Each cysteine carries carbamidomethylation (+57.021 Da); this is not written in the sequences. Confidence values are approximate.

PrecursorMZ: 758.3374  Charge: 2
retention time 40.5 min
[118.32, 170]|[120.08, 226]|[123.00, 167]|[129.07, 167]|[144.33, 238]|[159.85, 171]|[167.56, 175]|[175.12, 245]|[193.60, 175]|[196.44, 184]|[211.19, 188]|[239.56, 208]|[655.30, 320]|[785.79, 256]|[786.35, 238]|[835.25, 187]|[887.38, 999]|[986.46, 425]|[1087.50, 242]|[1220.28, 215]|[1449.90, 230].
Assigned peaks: y7 887.38; y8 986.46; y5 655.30; y1 175.12; y9 1087.50; y6 786.35; b2 129.07
Best match: AGADNTVTMTSEYR
Estimated probability: 99%
Calculated monoisotopic mass: 1514.6671 Da; Intensity explained: 49%; Protein match: Si:ch73-22o12.1 (si:ch73-22o12.1, A0A671YNX1); Species: Sparus aurata; Precursor neutral mass: 1514.660 Da; Residues whose order the peaks leave open: A1-G2, A3-N5, T10-Y13

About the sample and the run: Organism: Sparus aurata. The sample was digested using trypsin. Which instrument? Q Exactive.